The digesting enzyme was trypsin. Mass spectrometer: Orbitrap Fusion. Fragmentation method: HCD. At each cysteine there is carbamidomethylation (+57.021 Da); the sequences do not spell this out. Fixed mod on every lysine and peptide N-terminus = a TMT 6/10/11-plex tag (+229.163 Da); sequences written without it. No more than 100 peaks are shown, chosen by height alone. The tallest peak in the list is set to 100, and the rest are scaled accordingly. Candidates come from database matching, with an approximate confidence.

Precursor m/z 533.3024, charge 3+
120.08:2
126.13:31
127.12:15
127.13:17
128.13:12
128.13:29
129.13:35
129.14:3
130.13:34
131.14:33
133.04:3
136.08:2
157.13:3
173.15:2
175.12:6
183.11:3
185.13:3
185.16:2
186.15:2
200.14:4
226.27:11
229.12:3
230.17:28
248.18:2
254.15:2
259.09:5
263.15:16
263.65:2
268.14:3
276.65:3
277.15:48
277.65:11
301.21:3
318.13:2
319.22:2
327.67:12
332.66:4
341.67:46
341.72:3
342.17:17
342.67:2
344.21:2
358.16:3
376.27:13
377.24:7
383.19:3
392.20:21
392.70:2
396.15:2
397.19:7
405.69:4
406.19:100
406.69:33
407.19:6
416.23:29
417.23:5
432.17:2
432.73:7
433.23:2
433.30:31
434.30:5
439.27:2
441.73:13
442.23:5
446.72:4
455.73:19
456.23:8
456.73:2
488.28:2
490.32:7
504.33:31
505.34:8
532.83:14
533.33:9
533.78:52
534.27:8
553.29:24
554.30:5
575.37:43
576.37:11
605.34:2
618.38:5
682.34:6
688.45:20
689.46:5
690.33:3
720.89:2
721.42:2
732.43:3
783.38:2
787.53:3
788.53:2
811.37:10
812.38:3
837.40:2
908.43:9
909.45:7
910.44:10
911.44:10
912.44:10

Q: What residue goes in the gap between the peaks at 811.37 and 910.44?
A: The observed gap, 99.07, agrees with the residue mass of valine (V), 99.07.

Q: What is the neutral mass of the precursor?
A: The expression (m/z − 1.00728) × 3 evaluates to 1596.885 Da.

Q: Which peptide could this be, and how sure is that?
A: AN(deam)HEEVLAAGK [confident, 99%]

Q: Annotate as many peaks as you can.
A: 376.27 -> y1 | 433.30 -> y2 | 504.33 -> y3 | 575.37 -> y4 | 688.45 -> y5 | 787.53 -> y6 | 301.21 -> b1 | 416.23 -> b2 | 553.29 -> b3 | 277.15 -> b3^2 | 682.34 -> b4 | 341.67 -> b4^2 | 811.37 -> b5 | 406.19 -> b5^2 | 910.44 -> b6 | 455.73 -> b6^2 | 268.14 -> b3-H2O^2 | 332.66 -> b4-H2O^2 | 397.19 -> b5-H2O^2 | 446.72 -> b6-H2O^2 | 783.38 -> a5 | 157.13 -> internal LA-CO | 185.13 -> internal LA | 229.12 -> internal EV | 259.09 -> internal EE | 358.16 -> internal EEV | 396.15 -> internal HEE | 230.17 -> whole tag | 126.13 -> reporter | 127.12 -> reporter | 127.13 -> reporter | 128.13 -> reporter | 128.13 -> reporter | 129.13 -> reporter | 129.14 -> reporter | 130.13 -> reporter | 131.14 -> reporter | 277.65 -> b3^2 M+1 | 342.17 -> b4^2 M+1 | 342.67 -> b4^2 M+2 | 406.69 -> b5^2 M+1 | 407.19 -> b5^2 M+2 | 417.23 -> b2 M+1 | 434.30 -> y2 M+1 | 456.23 -> b6^2 M+1 | 456.73 -> b6^2 M+2 | 505.34 -> y3 M+1 | 554.30 -> b3 M+1 | 576.37 -> y4 M+1 | 689.46 -> y5 M+1 | 788.53 -> y6 M+1 | 812.38 -> b5 M+1 | 911.44 -> b6 M+1 | 912.44 -> b6 M+2